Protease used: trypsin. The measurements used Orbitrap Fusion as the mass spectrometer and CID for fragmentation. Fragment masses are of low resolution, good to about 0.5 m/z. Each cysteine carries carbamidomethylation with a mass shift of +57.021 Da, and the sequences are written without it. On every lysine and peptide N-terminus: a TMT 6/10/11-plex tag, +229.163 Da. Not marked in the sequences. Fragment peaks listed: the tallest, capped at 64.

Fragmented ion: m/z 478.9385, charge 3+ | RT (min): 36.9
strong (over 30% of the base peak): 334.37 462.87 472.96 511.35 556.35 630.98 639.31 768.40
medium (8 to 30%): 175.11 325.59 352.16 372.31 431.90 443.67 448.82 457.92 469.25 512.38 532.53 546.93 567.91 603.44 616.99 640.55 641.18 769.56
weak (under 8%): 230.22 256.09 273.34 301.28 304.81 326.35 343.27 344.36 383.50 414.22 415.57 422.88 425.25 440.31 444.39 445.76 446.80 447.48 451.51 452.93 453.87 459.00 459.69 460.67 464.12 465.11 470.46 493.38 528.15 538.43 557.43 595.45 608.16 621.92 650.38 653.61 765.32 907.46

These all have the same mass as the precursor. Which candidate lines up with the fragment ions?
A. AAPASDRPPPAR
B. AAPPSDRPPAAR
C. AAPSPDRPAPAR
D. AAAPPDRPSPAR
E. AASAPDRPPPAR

Candidate C.

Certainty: firm, 99%
Ions assigned: 334.37 y6++; 630.98 b11++; 462.87 b7++; 511.35 y5+; 768.40 b6+; 472.96 p-H2O+++; 556.35 b4+; 469.25 b3+; 546.93 b9++; 372.31 b2+; 175.11 y1+; 567.91 y11++; 512.38 y5+ M+1; 769.56 b6+ M+1; 532.53 y10++; 301.28 b1+; 343.27 y3+; 557.43 b4+ M+1; 414.22 y4+; 440.31 y8++; 595.45 b10++; 650.38 y6-NH3+; 907.46 b7-NH3+